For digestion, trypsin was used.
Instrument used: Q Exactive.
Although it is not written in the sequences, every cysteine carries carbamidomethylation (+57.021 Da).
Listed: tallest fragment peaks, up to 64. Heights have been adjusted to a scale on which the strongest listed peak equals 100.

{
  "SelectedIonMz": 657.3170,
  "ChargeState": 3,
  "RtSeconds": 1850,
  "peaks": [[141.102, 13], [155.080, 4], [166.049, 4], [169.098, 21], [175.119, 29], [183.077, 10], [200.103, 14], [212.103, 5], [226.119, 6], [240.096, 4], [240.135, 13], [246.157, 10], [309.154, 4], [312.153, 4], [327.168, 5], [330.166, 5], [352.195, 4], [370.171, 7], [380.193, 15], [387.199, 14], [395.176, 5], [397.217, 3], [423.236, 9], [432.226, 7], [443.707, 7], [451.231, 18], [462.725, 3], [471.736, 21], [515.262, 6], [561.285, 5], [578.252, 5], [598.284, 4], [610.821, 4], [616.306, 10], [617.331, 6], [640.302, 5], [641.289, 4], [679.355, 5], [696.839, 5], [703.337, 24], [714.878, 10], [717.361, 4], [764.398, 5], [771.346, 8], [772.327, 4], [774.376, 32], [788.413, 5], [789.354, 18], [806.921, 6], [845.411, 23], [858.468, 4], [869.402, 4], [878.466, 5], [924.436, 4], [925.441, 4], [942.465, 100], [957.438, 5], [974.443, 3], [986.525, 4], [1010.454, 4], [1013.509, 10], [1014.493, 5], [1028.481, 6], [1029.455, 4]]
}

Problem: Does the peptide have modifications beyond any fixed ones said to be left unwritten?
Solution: No, none.

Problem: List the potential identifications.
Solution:
1. AQSGSFPGGPAAPAASTQPDR [almost certain, 99%]

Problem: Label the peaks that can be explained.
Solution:
- int. PA-CO, 141.102
- int. PG, 155.080
- int. PA, 169.098
- y1, 175.119
- b2-NH3, 183.077
- b2, 200.103
- int. PGG, 212.103
- int. QP, 226.119
- int. PAA, 240.135
- int. PGGP, 309.154
- int. TQP, 327.168
- y3-NH3, 370.171
- int. PGGPA, 380.193
- y3, 387.199
- int. PGGPAA, 451.231
- y9++, 471.736
- y4, 515.262
- y5, 616.306
- y6, 703.337
- b9-H2O, 771.346
- b9-NH3, 772.327
- y7, 774.376
- b9, 789.354
- y8, 845.411
- y9-NH3, 925.441
- y9, 942.465
- b11, 957.438
- y10, 1013.509
- b12, 1028.481

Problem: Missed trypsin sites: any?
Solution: None were missed.

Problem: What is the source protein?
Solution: Threonine synthase (thrC, Q0RD96), residues 32 to 52.